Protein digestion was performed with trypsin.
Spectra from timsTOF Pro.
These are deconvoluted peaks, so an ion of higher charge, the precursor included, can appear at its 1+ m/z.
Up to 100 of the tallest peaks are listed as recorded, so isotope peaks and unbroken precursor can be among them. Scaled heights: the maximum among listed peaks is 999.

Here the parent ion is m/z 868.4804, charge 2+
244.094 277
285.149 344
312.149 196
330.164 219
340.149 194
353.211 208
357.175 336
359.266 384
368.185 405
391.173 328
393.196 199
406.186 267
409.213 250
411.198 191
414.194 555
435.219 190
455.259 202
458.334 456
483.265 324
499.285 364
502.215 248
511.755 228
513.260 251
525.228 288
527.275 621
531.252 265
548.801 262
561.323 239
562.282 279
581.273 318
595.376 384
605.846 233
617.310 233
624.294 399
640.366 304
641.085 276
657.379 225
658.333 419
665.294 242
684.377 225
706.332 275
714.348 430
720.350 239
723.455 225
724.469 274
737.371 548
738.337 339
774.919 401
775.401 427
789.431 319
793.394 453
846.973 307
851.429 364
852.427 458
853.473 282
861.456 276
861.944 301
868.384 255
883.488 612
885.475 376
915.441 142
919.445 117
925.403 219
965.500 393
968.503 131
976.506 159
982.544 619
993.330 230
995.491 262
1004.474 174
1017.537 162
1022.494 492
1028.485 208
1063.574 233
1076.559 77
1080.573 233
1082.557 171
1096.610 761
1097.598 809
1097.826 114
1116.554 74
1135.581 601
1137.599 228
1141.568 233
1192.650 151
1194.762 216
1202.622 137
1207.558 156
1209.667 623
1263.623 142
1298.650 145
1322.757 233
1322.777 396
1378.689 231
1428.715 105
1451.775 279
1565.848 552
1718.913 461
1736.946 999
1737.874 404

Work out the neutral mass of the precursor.
1734.946 Da, from (m/z − 1.00728) × 2.

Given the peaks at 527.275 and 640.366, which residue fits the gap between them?
The gap is 113.091, which matches leucine or isoleucine (L/I), residue mass 113.084.

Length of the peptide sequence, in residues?
Number of residues: 15.

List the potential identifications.
GLNELLNVC(cam)QHVLVK
Conf.: almost certain, 99%

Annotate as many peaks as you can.
y3 359.266 | y4 458.334 | y6 723.455 | y7 883.488 | y8 982.544 | y9 1096.610 | y9(2+) 548.801 | y10 1209.667 | y11 1322.757 | y13 1565.848 | b4 414.194 | b5 527.275 | b6 640.366 | b8 853.473 | b10 1141.568 | y8-17(2+) 483.265 | y10-17 1192.650 | y13-17(2+) 774.919 | b7-17 737.371 | b9-18 995.491 | a5 499.285 | int LNE 357.175 | int VC(cam)QH 525.228